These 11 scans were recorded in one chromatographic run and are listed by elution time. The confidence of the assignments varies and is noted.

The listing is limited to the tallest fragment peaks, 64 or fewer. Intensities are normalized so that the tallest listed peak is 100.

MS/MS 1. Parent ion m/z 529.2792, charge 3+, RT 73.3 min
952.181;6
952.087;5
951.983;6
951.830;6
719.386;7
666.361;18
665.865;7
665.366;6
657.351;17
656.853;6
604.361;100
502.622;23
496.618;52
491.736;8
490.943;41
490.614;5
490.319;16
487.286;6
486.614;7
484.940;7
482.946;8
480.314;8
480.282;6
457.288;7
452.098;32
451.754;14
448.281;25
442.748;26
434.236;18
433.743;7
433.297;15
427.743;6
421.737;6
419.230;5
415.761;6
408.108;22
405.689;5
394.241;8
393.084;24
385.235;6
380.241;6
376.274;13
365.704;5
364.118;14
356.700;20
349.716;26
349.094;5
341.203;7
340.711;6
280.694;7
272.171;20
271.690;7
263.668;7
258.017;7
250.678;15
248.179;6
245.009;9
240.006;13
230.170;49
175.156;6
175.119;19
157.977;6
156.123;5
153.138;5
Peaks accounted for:
376.274	y1 +K[+229.1629]
433.297	y2 +G
490.319	y3 +G
604.361	y5 +GG
719.386	y6 +D
271.690	b2 2+ +[+229.1629]-RR
491.736	b6 2+
349.716	b4-H3PO4 2+
385.235	b5-H3PO4 2+
442.748	b6-H3PO4 2+
496.618	precursor-H3PO4 3+
230.170	whole tag
Top hit: [+229.1629]-RRSS[+79.9663]ADGGGGK[+229.1629], 0.70; alternatively [+229.1629]-RRS[+79.9663]SADGGGGK[+229.1629], 0.30
Same sequence; the site is what is uncertain.
Species: Chlamydomonas reinhardtii

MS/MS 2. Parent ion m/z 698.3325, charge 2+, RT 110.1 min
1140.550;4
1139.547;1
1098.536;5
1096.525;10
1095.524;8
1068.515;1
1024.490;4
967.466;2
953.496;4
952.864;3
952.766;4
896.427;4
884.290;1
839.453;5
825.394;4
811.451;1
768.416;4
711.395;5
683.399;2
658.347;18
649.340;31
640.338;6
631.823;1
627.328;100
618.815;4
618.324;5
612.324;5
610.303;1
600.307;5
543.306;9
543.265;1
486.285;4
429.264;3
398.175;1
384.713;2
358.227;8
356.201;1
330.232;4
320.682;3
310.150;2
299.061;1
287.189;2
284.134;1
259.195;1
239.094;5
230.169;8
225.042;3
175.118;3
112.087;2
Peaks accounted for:
175.118	y1 +R
287.189	b1 +[+229.1629]-G
358.227	b2 +A
429.264	b3 +A
486.285	b4 +G
543.306	b5 +G
711.395	b7 +PA
768.416	b8 +G
839.453	b9 +A
953.496	b10 +N
259.195	a1
330.232	a2
683.399	a7
649.340	precursor-H3PO4 2+
112.087	immonium R-NH3
230.169	whole tag
Top hit: [+229.1629]-GAAGGPAGANTS[+79.9663]R, 0.55; alternatively [+229.1629]-GAAGGPAGANT[+79.9663]SR, 0.40
Same sequence; the site is what is uncertain.
Species: Chlamydomonas reinhardtii

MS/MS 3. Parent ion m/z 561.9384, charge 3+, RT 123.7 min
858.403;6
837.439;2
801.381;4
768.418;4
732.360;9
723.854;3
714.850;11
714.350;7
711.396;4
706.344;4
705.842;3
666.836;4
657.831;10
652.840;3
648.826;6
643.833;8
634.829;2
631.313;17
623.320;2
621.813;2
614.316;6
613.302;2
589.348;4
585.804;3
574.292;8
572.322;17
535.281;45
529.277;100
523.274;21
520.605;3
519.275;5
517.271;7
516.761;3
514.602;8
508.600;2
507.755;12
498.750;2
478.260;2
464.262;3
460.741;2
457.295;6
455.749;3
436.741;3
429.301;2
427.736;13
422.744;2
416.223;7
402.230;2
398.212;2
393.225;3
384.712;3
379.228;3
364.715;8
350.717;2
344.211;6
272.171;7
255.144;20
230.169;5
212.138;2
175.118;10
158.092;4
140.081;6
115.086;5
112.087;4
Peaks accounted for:
175.118	y1 +R
272.171	y2 +P
416.223	y4 +GS
517.271	y5 +T
574.292	y6 +G
631.313	y7 +G
732.360	y8 +T
344.211	b1 +[+229.1629]-N
457.295	b2 +L
572.322	b3 +D
364.715	b4 2+ +R
393.225	b5 2+ +G
158.092	y1-NH3
255.144	y2-NH3
398.212	y4-H2O
613.302	y7-H2O
714.350	y8-H2O
801.381	y9-H3PO4
858.403	y10-H3PO4
507.755	y11-H3PO4 2+
621.813	y13-H3PO4 2+
711.396	b4-NH3
768.418	b5-NH3
384.712	b5-NH3 2+
427.736	b6-H3PO4 2+
478.260	b7-H3PO4 2+
535.281	b9-H3PO4 2+
585.804	b10-H3PO4 2+
614.316	b11-H3PO4 2+
657.831	b12-H3PO4 2+
429.301	a2
529.277	precursor-H3PO4 3+
112.087	immonium R-NH3
230.169	whole tag
Top hit: [+229.1629]-NLDRGS[+79.9663]TGGTGSPR, 0.90; alternatively [+229.1629]-NLDRGST[+79.9663]GGTGSPR, 0.05
Same sequence; the site is what is uncertain.
PTMs: a TMT 6/10/11-plex tag on the N-terminus and phosphorylation on S6; Precursor error: -0.4 ppm; Explained intensity: 74%; Species: Chlamydomonas reinhardtii

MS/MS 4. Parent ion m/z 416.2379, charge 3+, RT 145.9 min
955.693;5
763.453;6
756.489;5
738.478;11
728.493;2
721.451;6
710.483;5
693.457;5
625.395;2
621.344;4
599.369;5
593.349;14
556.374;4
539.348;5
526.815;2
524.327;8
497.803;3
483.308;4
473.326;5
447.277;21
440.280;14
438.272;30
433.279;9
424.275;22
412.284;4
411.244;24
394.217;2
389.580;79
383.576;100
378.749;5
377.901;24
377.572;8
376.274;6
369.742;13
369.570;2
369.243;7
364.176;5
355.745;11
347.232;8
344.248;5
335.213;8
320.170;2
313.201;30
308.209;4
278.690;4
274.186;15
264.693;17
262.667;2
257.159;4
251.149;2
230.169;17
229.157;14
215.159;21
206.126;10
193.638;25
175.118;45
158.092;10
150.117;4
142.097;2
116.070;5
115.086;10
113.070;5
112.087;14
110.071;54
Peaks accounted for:
175.118	y1 +R
274.186	y2 +V
411.244	y3 +H
206.126	y3 2+
524.327	y4 +I
262.667	y4 2+
193.638	b1 2+ +[+229.1629]-R
229.157	b2 2+ +A
556.374	b3 +V
278.690	b3 2+
158.092	y1-NH3
257.159	y2-NH3
394.217	y3-NH3
593.349	y5-H3PO4
763.453	y7-H3PO4
440.280	b2-NH3
539.348	b3-NH3
625.395	b4-H3PO4
313.201	b4-H3PO4 2+
738.478	b5-H3PO4
369.742	b5-H3PO4 2+
438.272	b6-H3PO4 2+
383.576	precursor-H3PO4 3+
251.149	IH internal
110.071	immonium H
112.087	immonium R-NH3
230.169	whole tag
Top hit: [+229.1629]-RAVS[+79.9663]IHVR, 0.99
PTMs: a TMT 6/10/11-plex tag on the N-terminus and phosphorylation on S4; Precursor error: +0.7 ppm; Explained intensity: 58%; Species: Chlamydomonas reinhardtii

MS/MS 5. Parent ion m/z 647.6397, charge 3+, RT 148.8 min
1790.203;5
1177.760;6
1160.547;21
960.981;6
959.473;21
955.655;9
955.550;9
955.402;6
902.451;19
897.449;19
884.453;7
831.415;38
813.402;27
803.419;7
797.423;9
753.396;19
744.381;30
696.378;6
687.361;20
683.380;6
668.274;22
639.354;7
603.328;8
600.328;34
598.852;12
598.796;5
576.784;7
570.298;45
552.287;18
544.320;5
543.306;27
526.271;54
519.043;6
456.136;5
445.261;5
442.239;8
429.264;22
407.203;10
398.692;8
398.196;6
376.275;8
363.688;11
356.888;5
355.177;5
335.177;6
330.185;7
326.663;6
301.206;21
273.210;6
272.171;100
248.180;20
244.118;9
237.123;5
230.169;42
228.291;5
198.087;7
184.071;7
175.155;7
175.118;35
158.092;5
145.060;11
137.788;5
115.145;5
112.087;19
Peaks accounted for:
175.118	y1 +R
272.171	y2 +P
668.274	y6
301.206	b1 +[+229.1629]-A
429.264	b2 +Q
543.306	b3 +N
600.328	b4 +G
687.361	b5 +S
744.381	b6 +G
831.415	b7 +S
902.451	b8 +A
959.473	b9 +G
1160.547	b12 +SGG
158.092	y1-NH3
442.239	y4-H3PO4
570.298	y6-H3PO4
683.380	y7-H3PO4
797.423	y9-H3PO4
813.402	b7-H2O
273.210	a1
803.419	a7
145.060	GS internal
112.087	immonium R-NH3
230.169	whole tag
Top hit: [+229.1629]-AQNGSGSAGSGGLGATS[+79.9663]PR, 0.90; alternatively [+229.1629]-AQNGSGSAGSGGLGAT[+79.9663]SPR, 0.10
Same sequence; the site is what is uncertain.
PTMs: a TMT 6/10/11-plex tag on the N-terminus and phosphorylation on S17; Precursor error: +1.1 ppm; Explained intensity: 62%; Species: Chlamydomonas reinhardtii

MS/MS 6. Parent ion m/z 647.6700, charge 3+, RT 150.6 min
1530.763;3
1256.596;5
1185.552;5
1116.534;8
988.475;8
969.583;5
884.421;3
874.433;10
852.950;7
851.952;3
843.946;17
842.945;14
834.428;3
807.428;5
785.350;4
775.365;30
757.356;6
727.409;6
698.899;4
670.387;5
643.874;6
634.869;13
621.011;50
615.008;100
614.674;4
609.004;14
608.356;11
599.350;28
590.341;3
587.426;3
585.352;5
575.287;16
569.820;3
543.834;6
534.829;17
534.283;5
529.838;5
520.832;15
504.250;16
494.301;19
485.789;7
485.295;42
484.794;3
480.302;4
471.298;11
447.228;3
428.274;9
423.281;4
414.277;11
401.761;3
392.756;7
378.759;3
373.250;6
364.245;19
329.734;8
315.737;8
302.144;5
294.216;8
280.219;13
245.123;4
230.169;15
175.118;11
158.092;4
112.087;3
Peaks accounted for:
175.118	y1 +R
447.228	y5
504.250	y6 +G
575.287	y7 +A
775.365	y9 +EA
874.433	y10 +V
988.475	y11 +N
1116.534	y13 +GA
587.426	b1 +[+229.1629]-K[+229.1629]
294.216	b1 2+
329.734	b2 2+ +A
534.283	b6 2+
158.092	y1-NH3
245.123	y2-NH3
302.144	y3-NH3
757.356	y9-H2O
1185.552	y14-H3PO4
1256.596	y15-H3PO4
364.245	b3-H3PO4 2+
392.756	b4-H3PO4 2+
428.274	b5-H3PO4 2+
969.583	b6-H3PO4
485.295	b6-H3PO4 2+
534.829	b7-H3PO4 2+
599.350	b8-H3PO4 2+
634.869	b9-H3PO4 2+
670.387	b10-H3PO4 2+
698.899	b11-H3PO4 2+
727.409	b12-H3PO4 2+
615.008	precursor-H3PO4 3+
112.087	immonium R-NH3
230.169	whole tag
Top hit: [+229.1629]-K[+229.1629]AS[+79.9663]GANVEAAGGAGSR, 0.99
PTMs: a TMT 6/10/11-plex tag on the N-terminus, a TMT 6/10/11-plex tag on K1 and phosphorylation on S3; Precursor error: -0.0 ppm; Explained intensity: 61%; Species: Chlamydomonas reinhardtii

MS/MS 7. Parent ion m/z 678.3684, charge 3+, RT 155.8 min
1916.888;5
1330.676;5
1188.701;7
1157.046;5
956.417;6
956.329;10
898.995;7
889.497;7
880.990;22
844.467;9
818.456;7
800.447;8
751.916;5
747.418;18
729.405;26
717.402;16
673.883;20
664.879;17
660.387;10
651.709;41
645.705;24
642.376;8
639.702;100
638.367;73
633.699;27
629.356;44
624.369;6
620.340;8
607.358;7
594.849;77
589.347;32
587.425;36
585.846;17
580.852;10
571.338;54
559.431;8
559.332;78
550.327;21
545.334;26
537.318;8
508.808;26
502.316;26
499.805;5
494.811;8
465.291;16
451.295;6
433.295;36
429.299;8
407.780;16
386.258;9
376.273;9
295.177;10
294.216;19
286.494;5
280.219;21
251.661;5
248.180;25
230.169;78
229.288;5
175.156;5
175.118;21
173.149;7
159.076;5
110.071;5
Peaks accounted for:
376.273	y1 +K[+229.1629]
433.295	y2 +G
587.425	b1 +[+229.1629]-K[+229.1629]
294.216	b1 2+
386.258	b3 2+ +PS
465.291	b5 2+ +AS
508.808	b6 2+ +S
559.332	b7 2+ +T
1188.701	b8 +A
594.849	b8 2+
638.367	b9 2+ +S
673.883	b10 2+ +A
717.402	b11 2+ +S
502.316	y3-H3PO4
251.661	y3-H3PO4 2+
589.347	y4-H3PO4
295.177	y4-H3PO4 2+
660.387	y5-H3PO4
747.418	y6-H3PO4
818.456	y7-H3PO4
499.805	b6-H2O 2+
550.327	b7-H2O 2+
585.846	b8-H2O 2+
629.356	b9-H2O 2+
664.879	b10-H2O 2+
751.916	b12-H3PO4 2+
559.431	a1
645.705	precursor-H3PO4 3+
159.076	SA internal
230.169	whole tag
Top hit: [+229.1629]-K[+229.1629]PSASSTASASS[+79.9663]GK[+229.1629], 0.99
PTMs: a TMT 6/10/11-plex tag on the N-terminus, a TMT 6/10/11-plex tag on K1, phosphorylation on S12 and a TMT 6/10/11-plex tag on K14; Precursor error: +1.1 ppm; Explained intensity: 58%; Species: Chlamydomonas reinhardtii

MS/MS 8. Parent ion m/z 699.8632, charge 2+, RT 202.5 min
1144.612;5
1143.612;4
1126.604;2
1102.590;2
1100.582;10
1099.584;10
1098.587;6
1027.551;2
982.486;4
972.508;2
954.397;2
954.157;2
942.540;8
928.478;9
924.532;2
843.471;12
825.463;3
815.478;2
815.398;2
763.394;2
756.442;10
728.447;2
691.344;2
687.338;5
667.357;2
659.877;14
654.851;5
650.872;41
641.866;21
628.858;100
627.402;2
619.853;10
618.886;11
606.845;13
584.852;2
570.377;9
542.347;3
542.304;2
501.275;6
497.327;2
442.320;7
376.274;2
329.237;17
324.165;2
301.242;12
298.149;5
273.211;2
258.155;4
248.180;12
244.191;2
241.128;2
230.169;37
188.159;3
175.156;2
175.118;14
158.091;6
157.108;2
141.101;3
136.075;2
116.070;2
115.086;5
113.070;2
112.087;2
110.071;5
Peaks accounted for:
175.118	y1 +R
329.237	b1 +[+229.1629]-V
442.320	b2 +L
570.377	b3 +Q
627.402	b4 +G
756.442	b5 +E
843.471	b6 +S
942.540	b7 +V
157.108	y1-H2O
158.091	y1-NH3
258.155	y2-H3PO4
972.508	y9-H3PO4
825.463	b6-H2O
924.532	b7-H2O
301.242	a1
728.447	a5
815.478	a6
650.872	precursor-H3PO4 2+
691.344	precursor-NH3 2+
112.087	immonium R-NH3
230.169	whole tag
Top hit: [+229.1629]-VLQGESVTT[+79.9663]R, 0.95
PTMs: a TMT 6/10/11-plex tag on the N-terminus and phosphorylation on T9; Precursor error: -0.0 ppm; Explained intensity: 39%; Species: Chlamydomonas reinhardtii

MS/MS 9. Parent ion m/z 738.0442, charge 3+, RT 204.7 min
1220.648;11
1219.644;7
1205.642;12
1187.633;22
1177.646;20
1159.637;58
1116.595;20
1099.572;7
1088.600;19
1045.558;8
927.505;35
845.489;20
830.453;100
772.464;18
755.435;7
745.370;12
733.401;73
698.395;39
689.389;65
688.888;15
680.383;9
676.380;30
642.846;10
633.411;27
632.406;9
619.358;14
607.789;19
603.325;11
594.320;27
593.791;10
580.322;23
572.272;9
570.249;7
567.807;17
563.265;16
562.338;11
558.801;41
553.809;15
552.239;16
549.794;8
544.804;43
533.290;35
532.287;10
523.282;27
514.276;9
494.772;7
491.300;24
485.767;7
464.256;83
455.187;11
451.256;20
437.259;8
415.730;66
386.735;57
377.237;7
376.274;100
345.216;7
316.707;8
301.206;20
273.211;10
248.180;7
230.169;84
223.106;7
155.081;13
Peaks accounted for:
376.274	y1 +K[+229.1629]
491.300	y2 +D
562.338	y3 +A
619.358	y4 +G
676.380	y5 +G
733.401	y6 +G
830.453	y7 +P
415.730	y7 2+
927.505	y8 +P
464.256	y8 2+
377.237	b1 +[+229.1629]-F
632.406	b3 +VR
316.707	b3 2+
345.216	b4 2+ +G
572.272	b8 2+
607.789	b9 2+ +A
772.464	b5-H3PO4
386.735	b5-H3PO4 2+
451.256	b6-H3PO4 2+
494.772	b7-H3PO4 2+
1045.558	b8-H3PO4
523.282	b8-H3PO4 2+
563.265	b8-H2O 2+
1116.595	b9-H3PO4
558.801	b9-H3PO4 2+
1187.633	b10-H3PO4
594.320	b10-H3PO4 2+
642.846	b11-H3PO4 2+
155.081	PG internal
455.187	PGGGAD internal
230.169	whole tag
Top hit: [+229.1629]-FVRGT[+79.9663]ESGAAPPGGGADK[+229.1629], 0.99
PTMs: a TMT 6/10/11-plex tag on the N-terminus, phosphorylation on T5 and a TMT 6/10/11-plex tag on K18; Precursor error: +0.8 ppm; Explained intensity: 62%; Species: Chlamydomonas reinhardtii

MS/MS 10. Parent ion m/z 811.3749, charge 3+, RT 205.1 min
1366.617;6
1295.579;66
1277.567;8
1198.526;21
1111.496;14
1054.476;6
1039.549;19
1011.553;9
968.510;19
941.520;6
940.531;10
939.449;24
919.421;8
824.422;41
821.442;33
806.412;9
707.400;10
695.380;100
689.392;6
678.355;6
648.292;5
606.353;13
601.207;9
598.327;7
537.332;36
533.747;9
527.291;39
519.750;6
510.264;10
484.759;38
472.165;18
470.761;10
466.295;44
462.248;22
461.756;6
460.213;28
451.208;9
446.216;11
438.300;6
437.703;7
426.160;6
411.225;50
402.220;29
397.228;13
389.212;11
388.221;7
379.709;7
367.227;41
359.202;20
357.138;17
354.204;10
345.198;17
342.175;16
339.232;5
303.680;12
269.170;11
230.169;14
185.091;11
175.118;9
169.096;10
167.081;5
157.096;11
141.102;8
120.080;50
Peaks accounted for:
175.118	y1 +R
359.202	y3 +PS
527.291	y5 +PA
598.327	y6 +A
695.380	y7 +P
824.422	y8 +E
939.449	y9 +D
1054.476	y10 +D
1111.496	y11 +G
1198.526	y12 +S
1295.579	y13 +P
648.292	y13 2+
1366.617	y14 +A
367.227	b1 +[+229.1629]-H
466.295	b2 +V
537.332	b3 +A
269.170	b3 2+
919.421	b6 +S[+79.9663]TN
460.213	b6 2+
533.747	b7 2+ +F
342.175	y3-NH3
510.264	y5-NH3
678.355	y7-NH3
806.412	y8-H2O
1277.567	y13-H2O
606.353	b4-H3PO4
303.680	b4-H3PO4 2+
707.400	b5-H3PO4
354.204	b5-H3PO4 2+
821.442	b6-H3PO4
411.225	b6-H3PO4 2+
451.208	b6-H2O 2+
968.510	b7-H3PO4
484.759	b7-H3PO4 2+
1039.549	b8-H3PO4
339.232	a1
438.300	a2
141.102	AP-CO internal
157.096	PS-CO internal
167.081	PS-H2O internal
169.096	AP internal
185.091	PS internal
357.138	PSGD internal
472.165	PSGDD internal
601.207	PSGDDE internal
120.080	immonium F
230.169	whole tag
Top hit: [+229.1629]-HVAS[+79.9663]TNFAPSGDDEPAPAPSR, 0.90; alternatively [+229.1629]-HVAST[+79.9663]NFAPSGDDEPAPAPSR, 0.05
Same sequence; the site is what is uncertain.
PTMs: a TMT 6/10/11-plex tag on the N-terminus and phosphorylation on S4; Precursor error: +0.8 ppm; Explained intensity: 84%; Species: Chlamydomonas reinhardtii

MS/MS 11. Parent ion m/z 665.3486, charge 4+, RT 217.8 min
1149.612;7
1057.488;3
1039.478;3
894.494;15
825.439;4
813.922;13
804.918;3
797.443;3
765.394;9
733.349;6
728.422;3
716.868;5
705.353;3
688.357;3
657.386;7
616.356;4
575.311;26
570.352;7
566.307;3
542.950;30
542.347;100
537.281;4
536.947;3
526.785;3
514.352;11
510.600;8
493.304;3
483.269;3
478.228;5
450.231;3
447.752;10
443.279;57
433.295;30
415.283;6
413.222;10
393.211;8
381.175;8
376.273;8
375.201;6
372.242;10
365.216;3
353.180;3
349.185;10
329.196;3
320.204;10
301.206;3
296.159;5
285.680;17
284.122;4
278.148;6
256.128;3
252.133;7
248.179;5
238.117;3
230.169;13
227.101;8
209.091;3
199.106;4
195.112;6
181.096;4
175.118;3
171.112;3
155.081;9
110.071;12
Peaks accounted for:
376.273	y1 +K[+229.1629]
433.295	y2 +G
570.352	y3 +H
285.680	y3 2+
657.386	y4 +S
329.196	y4 2+
728.422	y5 +A
301.206	b1 +[+229.1629]-A
372.242	b2 +A
443.279	b3 +A
542.347	b4 +V
797.443	y6-H3PO4
894.494	y7-H3PO4
447.752	y7-H3PO4 2+
483.269	y8-H3PO4 2+
526.785	y9-H3PO4 2+
1149.612	y10-H3PO4
575.311	y10-H3PO4 2+
688.357	y12-H3PO4 2+
716.868	y13-H3PO4 2+
765.394	y14-H3PO4 2+
813.922	y15-H3PO4 2+
415.283	a3
514.352	a4
155.081	PG internal
171.112	AV internal
181.096	PT-H2O internal
195.112	PP internal
199.106	PT internal
209.091	PE-H2O internal
227.101	PE internal
238.117	PSA-H2O internal
252.133	PPG internal
256.128	PSA internal
278.148	PPT-H2O internal
284.122	GPE internal
296.159	PPT internal
349.185	PPGP internal
353.180	TPPG internal
365.216	AVPP internal
381.175	PGPE internal
393.211	PPPT internal
450.231	PTPPG internal
478.228	PPGPE internal
110.071	immonium H
230.169	whole tag
Top hit: [+229.1629]-AAAVPPPTPPGPEPSAPS[+79.9663]ASHGK[+229.1629], 0.99
PTMs: a TMT 6/10/11-plex tag on the N-terminus, phosphorylation on S18 and a TMT 6/10/11-plex tag on K23; Precursor error: +1.2 ppm; Explained intensity: 82%; Species: Chlamydomonas reinhardtii

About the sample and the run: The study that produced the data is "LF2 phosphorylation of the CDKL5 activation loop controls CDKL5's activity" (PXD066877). This one is from Chlamydomonas reinhardtii. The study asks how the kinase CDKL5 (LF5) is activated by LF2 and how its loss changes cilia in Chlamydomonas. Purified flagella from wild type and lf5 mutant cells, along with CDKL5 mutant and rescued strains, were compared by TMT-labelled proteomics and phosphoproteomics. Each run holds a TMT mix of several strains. Proteins were proteolysed with trypsin. The peptide ions were fragmented by HCD.